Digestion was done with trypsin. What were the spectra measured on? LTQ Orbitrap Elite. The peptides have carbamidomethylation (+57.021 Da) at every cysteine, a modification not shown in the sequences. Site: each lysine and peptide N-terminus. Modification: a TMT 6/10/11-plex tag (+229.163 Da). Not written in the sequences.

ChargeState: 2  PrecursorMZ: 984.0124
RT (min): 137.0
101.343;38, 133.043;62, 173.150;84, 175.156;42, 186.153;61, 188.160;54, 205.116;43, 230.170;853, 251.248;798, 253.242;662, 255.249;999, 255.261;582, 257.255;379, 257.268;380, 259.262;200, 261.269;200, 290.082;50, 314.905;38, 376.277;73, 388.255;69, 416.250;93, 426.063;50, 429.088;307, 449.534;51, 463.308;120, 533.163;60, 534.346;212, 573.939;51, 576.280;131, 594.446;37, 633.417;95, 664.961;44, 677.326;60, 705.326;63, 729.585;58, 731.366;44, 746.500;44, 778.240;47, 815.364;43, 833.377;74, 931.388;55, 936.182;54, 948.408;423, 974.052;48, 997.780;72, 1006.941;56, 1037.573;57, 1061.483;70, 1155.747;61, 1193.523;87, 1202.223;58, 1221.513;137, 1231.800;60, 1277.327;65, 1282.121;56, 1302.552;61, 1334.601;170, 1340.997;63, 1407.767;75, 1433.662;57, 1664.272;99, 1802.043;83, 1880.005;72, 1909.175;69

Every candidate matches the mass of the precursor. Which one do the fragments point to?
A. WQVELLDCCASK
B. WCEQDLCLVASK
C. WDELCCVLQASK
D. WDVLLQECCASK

Candidate B.

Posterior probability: 99%
Peaks accounted for: [(133.043, "immonium C(cam)"), (230.170, "whole tag"), (376.277, "y1"), (388.255, "a1"), (416.250, "b1"), (463.308, "y2"), (533.163, "int(CEQD)"), (534.346, "y3"), (576.280, "b2"), (633.417, "y4"), (677.326, "a3"), (705.326, "b3"), (746.500, "y5"), (815.364, "b4-H2O"), (833.377, "b4"), (931.388, "b5-NH3"), (948.408, "b5"), (1061.483, "b6"), (1193.523, "a7"), (1221.513, "b7"), (1334.601, "b8"), (1433.662, "b9")]